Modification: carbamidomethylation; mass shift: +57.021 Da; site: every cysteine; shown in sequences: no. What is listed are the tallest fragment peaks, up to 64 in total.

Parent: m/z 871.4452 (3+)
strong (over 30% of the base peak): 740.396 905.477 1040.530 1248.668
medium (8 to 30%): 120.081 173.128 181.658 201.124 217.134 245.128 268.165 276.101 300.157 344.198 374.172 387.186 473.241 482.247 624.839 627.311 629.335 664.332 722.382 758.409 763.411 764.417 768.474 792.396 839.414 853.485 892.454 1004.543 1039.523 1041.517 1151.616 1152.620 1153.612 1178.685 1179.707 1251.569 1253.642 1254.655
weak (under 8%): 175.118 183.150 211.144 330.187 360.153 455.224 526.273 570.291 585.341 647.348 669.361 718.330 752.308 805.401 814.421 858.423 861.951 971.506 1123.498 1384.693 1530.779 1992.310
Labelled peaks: 664.332 = y6; 792.396 = y7 +Q; 905.477 = y8 +L; 1004.543 = y9 +V; 1151.616 = y10 +F; 1248.668 = y11 +P; 624.839 = y11^2; 201.124 = b2 +TV; 387.186 = b4 +GE; 647.348 = b6 +LF; 1123.498 = b11; 1251.569 = b12 +Q; 629.335 = b6-18; 173.128 = a2; 300.157 = internal GEL; 344.198 = internal PFV; 585.341 = internal PFVLQ; 120.081 = F immonium; 1152.620 = y10 M+1
Best match: TVGELFGSGQM[+15.9949]QLPFVLQSAEVMK (high)
Modified residues: oxidation on M11 | Theoretical neutral mass: 2611.3026 Da | Precursor error: +4.3 ppm | Share of listed intensity explained: 38% | Bond coverage: 11 of 23 | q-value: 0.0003 | Source protein: Methionine synthase (metH, O33259) | Residues: 687-710 | Organism: Mycobacterium tuberculosis | Stretches of unproven order: T1-V2, G3-E4, L5-F6, G7-M11, S19-K24

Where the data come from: Organism: Mycobacterium tuberculosis H37Rv. Digestion was done with trypsin. Note that the instrument was Orbitrap Eclipse.